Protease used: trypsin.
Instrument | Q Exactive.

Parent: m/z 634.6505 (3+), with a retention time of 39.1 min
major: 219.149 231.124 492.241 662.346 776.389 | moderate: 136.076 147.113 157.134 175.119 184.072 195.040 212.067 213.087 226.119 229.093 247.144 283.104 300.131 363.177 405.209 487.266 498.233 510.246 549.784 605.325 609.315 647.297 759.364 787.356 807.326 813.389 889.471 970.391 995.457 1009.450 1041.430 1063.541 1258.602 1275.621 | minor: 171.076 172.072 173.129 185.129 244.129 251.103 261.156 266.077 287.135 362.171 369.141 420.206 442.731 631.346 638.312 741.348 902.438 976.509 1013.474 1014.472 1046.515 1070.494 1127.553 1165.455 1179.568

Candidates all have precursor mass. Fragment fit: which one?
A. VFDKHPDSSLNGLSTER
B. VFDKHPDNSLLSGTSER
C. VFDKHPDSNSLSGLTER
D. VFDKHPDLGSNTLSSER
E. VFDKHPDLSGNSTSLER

Result: A, VFDKHPDSSLNGLSTER. b and y ion matches: 15 for A, 8 for B, 10 for C, 7 for D and 8 for E.

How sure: very high
Assigned peaks:
mz,ion
776.39,y7
492.24,y4
662.35,y6
219.15,a2
1275.62,y12
609.32,b5-H2O
175.12,y1
605.33,y5
247.14,b2
1063.54,y10
1258.60,y12-NH3
759.36,y7-NH3
405.21,y3
213.09,int PD
889.47,y8
995.46,b9-H2O
498.23,b9-H2O^2
362.17,b3
244.13,int DK
420.21,b7^2
976.51,y9
1046.52,y10-NH3
287.14,y2-NH3
172.07,int NG
638.31,y12^2
1014.47,b9 iso1
1013.47,b9
Probably co-isolated: NNAYC[Carbamidomethyl]C[Carbamidomethyl]PGWK/2 at m/z 635.26, with y1 147.11, b2 229.09, b3 300.13, y4 487.27, y5 647.30, y6 807.33, y7 970.39, y8 1041.43